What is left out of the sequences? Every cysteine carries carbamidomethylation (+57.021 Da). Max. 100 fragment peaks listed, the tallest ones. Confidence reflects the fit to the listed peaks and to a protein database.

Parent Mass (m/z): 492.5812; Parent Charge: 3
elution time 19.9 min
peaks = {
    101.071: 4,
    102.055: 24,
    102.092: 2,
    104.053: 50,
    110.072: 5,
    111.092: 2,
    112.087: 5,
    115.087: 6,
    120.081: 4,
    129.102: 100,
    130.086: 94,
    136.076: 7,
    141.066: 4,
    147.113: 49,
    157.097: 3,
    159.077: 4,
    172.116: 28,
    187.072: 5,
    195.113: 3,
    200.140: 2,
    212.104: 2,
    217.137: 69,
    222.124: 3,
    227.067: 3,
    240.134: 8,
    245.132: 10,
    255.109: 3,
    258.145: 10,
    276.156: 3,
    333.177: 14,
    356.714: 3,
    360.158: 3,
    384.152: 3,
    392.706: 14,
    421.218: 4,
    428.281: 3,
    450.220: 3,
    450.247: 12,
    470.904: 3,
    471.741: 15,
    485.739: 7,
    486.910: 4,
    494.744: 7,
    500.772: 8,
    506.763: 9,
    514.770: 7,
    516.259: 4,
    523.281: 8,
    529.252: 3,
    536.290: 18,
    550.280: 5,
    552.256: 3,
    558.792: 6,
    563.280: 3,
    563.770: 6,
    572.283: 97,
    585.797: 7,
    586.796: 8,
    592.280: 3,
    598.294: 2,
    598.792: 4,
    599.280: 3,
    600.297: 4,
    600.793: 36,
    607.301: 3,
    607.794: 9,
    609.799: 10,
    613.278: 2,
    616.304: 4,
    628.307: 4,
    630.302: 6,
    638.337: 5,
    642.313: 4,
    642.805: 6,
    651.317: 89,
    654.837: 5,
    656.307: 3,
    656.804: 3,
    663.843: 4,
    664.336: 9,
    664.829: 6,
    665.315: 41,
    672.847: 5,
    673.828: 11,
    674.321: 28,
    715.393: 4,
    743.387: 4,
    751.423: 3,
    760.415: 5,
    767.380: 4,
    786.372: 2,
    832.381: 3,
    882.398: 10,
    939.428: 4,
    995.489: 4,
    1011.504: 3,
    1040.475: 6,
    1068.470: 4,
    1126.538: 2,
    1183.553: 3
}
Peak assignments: {"Imm-E": 102.055, "Imm-M": 104.053, "Imm-R-NH3": 112.087, "y1-H2O": 129.102, "y1-NH3": 130.086, "y1": 147.113, "int GE-CO": 159.077, "int GE": 187.072, "a2": 217.137, "b2": 245.132, "y2-H2O": 258.145, "y2": 276.156, "y3": 333.177, "b3": 360.158, "b7++": 450.247, "y8-H2O++": 471.741, "parent-NH3+++": 486.910, "b8++": 514.770, "b4": 516.259, "y9-NH3++": 550.280, "y9++": 558.792, "b9-H2O++": 563.280, "b9-NH3++": 563.770, "b9++": 572.283, "b10-NH3++": 592.280, "b10++": 600.793, "y10-H2O++": 607.301, "y10-NH3++": 607.794, "b5-NH3": 613.278, "y10++": 616.304, "b5": 630.302, "b11-H2O++": 656.307, "b11-NH3++": 656.804, "y11-H2O++": 663.843, "y11-NH3++": 664.336, "b11++": 665.315, "y11++": 672.847, "a6": 715.393, "b6": 743.387, "b8-NH3": 1011.504, "b9-NH3": 1126.538, "b10-NH3": 1183.553}
Ranked matches:
- MIDRNLREDGEK: almost certain, 99%
Mods: none
Calculated monoisotopic mass: 1474.7198 Da
Mass error: +1.3 ppm
Explained intensity: 64%
Bond coverage: 11 of 11
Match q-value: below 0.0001
Precursor neutral mass: 1474.722 Da

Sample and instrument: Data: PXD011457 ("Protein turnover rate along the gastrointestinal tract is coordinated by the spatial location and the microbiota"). The origin of the sample is Mus musculus. The sample: fraction: SAX fraction pH 11. Digestion protease: trypsin. Fragmented by HCD.